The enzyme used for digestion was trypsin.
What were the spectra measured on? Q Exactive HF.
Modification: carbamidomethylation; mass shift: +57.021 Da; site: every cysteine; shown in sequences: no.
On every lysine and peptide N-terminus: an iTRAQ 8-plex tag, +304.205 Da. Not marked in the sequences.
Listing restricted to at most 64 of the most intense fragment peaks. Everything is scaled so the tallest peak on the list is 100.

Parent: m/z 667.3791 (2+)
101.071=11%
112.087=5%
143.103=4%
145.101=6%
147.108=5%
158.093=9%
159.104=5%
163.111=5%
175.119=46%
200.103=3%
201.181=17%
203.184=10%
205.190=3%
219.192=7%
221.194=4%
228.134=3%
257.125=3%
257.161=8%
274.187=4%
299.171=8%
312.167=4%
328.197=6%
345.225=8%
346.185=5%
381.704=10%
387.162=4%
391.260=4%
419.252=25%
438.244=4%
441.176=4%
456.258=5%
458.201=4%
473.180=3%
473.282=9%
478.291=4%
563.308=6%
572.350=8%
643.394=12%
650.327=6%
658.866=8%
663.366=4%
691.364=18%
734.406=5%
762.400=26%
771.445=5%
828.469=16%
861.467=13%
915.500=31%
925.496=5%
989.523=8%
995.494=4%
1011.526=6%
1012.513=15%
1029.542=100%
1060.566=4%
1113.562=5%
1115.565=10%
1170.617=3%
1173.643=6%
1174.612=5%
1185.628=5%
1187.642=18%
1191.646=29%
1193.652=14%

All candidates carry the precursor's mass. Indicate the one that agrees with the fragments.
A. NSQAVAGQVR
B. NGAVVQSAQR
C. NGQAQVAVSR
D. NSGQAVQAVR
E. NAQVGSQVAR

Answer: D, NSGQAVQAVR. Matches among the b and y ions: 6 for A, 3 for B, 3 for C, 16 for D and 7 for E.

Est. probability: 99%
Explained peaks: 101.071 [imm Q]; 112.087 [imm R-NH3]; 158.093 [y1-NH3]; 175.119 [y1]; 200.103 [int QA]; 228.134 [int VQ]; 257.125 [int GQA]; 257.161 [y2-NH3]; 274.187 [y2]; 299.171 [int QAV]; 328.197 [y3-NH3]; 345.225 [y3]; 391.260 [a1]; 419.252 [b1]; 456.258 [y4-NH3]; 473.282 [y4]; 478.291 [a2]; 563.308 [b3]; 572.350 [y5]; 643.394 [y6]; 658.866 [p-NH3++]; 691.364 [b4]; 734.406 [a5]; 762.400 [b5]; 771.445 [y7]; 828.469 [y8]; 861.467 [b6]; 915.500 [y9]; 989.523 [b7]; 1060.566 [b8]